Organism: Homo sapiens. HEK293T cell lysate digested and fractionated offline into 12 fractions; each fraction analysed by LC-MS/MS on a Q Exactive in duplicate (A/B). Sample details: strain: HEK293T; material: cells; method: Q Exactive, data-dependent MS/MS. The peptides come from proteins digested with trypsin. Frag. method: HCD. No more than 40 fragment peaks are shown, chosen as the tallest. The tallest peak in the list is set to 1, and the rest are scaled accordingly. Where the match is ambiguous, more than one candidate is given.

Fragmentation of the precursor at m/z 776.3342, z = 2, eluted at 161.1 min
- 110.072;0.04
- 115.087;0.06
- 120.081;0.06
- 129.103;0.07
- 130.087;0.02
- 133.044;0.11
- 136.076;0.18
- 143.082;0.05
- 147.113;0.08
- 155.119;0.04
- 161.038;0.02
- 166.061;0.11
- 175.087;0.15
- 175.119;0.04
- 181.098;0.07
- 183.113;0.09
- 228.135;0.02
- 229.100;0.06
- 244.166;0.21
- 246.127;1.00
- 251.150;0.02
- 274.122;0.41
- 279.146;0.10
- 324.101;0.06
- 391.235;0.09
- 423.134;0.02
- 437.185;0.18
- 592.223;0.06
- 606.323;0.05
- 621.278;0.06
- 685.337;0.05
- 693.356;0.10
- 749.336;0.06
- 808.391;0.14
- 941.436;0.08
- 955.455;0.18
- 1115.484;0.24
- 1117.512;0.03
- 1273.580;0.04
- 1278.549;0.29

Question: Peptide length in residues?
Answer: It contains 12 residues.

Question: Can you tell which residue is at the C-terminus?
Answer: The residue is lysine (K).

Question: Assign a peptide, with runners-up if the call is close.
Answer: {"C(+57.02)LYC(+57.02)FDSSQFPK": "near certain, 99%"}

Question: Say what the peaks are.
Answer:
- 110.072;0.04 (unknown)
- 115.087;0.06 (unknown)
- 120.081;0.06 (immonium F)
- 129.103;0.07 (y1-H2O)
- 130.087;0.02 (y1-NH3)
- 133.044;0.11 (a1)
- 136.076;0.18 (immonium Y)
- 143.082;0.05 (unknown)
- 147.113;0.08 (y1)
- 155.119;0.04 (unknown)
- 161.038;0.02 (unknown)
- 166.061;0.11 (unknown)
- 175.087;0.15 (unknown)
- 175.119;0.04 (unknown)
- 181.098;0.07 (unknown)
- 183.113;0.09 (unknown)
- 228.135;0.02 (unknown)
- 229.100;0.06 (unknown)
- 244.166;0.21 (y2)
- 246.127;1.00 (a2)
- 251.150;0.02 (unknown)
- 274.122;0.41 (b2)
- 279.146;0.10 (unknown)
- 324.101;0.06 (int YC(+57.02))
- 391.235;0.09 (y3)
- 423.134;0.02 (int C(+57.02)FD)
- 437.185;0.18 (b3)
- 592.223;0.06 (unknown)
- 606.323;0.05 (y5)
- 621.278;0.06 (unknown)
- 685.337;0.05 (unknown)
- 693.356;0.10 (y6)
- 749.336;0.06 (unknown)
- 808.391;0.14 (y7)
- 941.436;0.08 (unknown)
- 955.455;0.18 (y8)
- 1115.484;0.24 (y9)
- 1117.512;0.03 (unknown)
- 1273.580;0.04 (unknown)
- 1278.549;0.29 (y10)

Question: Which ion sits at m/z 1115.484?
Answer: Peak at m/z 1115.484, assigned y9: the last 9 residues (CFDSSQFPK), charge 1+.

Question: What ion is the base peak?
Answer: The signal at m/z 246.127 corresponds to a2, namely the first 2 residues (CL), charge 1+, minus CO.